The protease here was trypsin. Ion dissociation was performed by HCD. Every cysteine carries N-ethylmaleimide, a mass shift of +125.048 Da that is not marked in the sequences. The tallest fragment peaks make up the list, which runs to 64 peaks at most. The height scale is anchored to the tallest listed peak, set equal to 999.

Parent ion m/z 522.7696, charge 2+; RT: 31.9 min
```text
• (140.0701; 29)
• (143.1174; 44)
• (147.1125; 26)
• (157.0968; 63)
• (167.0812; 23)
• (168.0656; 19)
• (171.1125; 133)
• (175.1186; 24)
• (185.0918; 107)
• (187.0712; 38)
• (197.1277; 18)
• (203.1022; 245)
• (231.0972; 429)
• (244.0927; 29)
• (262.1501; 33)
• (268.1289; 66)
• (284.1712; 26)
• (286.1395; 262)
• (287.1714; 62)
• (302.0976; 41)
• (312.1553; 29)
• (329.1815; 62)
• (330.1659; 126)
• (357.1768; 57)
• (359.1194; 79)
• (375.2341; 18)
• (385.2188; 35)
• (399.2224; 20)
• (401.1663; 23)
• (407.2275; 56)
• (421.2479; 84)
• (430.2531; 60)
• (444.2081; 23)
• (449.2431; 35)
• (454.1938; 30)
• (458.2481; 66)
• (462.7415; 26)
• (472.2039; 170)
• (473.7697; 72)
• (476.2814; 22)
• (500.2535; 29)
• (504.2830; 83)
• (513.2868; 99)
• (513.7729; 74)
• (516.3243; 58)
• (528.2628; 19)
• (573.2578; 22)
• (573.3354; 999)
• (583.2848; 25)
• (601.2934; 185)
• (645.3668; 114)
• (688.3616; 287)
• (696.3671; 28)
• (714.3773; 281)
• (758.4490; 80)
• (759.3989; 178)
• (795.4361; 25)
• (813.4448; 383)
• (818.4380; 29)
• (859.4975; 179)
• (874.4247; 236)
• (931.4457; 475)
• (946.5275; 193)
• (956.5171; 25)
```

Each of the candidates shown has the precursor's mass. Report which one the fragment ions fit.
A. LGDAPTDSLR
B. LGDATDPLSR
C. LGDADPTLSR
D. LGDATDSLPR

Candidate C. Match counts for b and y ions: 9 for A, 11 for B, 14 for C and 9 for D.

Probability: 99%
Assigned peaks:
175.1186 → y1
262.1501 → y2
375.2341 → y3
476.2814 → y4
573.3354 → y5
287.1714 → y5 2+
688.3616 → y6
759.3989 → y7
874.4247 → y8
931.4457 → y9
171.1125 → b2
286.1395 → b3
357.1768 → b4
472.2039 → b5
268.1289 → b3-H2O
454.1938 → b5-H2O
143.1174 → a2
329.1815 → a4
444.2081 → a5
187.0712 → int(DA)
244.0927 → int(GDA)
302.0976 → int(DAD)
359.1194 → int(GDAD)
399.2224 → int(PTLS)